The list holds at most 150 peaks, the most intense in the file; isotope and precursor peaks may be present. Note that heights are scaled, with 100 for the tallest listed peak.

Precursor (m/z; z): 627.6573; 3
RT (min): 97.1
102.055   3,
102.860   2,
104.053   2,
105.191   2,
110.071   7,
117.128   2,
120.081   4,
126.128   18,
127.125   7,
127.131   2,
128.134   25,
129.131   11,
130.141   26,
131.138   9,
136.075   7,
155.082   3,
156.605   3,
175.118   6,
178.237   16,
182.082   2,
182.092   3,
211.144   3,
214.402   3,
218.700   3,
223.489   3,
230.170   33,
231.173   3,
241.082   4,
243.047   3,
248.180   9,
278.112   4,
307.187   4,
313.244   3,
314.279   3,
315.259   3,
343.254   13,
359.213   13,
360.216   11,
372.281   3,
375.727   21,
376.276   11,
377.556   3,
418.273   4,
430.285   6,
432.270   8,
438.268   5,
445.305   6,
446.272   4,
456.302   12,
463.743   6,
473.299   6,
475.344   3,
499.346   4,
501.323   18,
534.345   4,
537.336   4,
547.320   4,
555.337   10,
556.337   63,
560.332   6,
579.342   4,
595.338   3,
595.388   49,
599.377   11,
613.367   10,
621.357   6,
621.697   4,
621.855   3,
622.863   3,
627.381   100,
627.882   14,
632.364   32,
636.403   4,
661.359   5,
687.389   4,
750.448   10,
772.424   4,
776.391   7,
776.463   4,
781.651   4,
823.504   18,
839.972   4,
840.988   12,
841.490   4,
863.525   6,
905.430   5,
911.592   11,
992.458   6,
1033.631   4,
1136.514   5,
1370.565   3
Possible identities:
- (tmt)-SLAMLGSSEDNTALSR (near certain)
Mods: a TMT 6/10/11-plex tag on the N-terminus; Theoretical neutral mass: 1879.9512 Da; Bond coverage: 11 of 15; Taxon: Felis catus; Neutral mass: 1879.950 Da; Residues whose order the peaks leave open: S1-L2, G6-S7, A13-S15
Ion assignments:
* 230.17 = tag ion
* 632.36 = b4
* 130.14 = reporter ion
* 128.13 = reporter ion
* 126.13 = reporter ion
* 501.32 = b3
* 129.13 = reporter ion
* 131.14 = reporter ion
* 127.13 = reporter ion
* 776.39 = y7
* 175.12 = y1
* 430.29 = b2
* 992.46 = y9
* 905.43 = y8
* 661.36 = y6
* 1136.51 = y11
* 547.32 = y5
* 446.27 = y4
* 231.17 = tag ion iso1
* 102.06 = immonium E
* 104.05 = immonium M
* 127.13 = reporter ion

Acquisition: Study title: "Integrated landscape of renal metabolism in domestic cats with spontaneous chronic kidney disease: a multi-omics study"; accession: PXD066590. The specimen is from Felis catus. Recorded for this sample: material: kidney medulla. Cleaved with trypsin. Mass spectrometer: Orbitrap Fusion Lumos.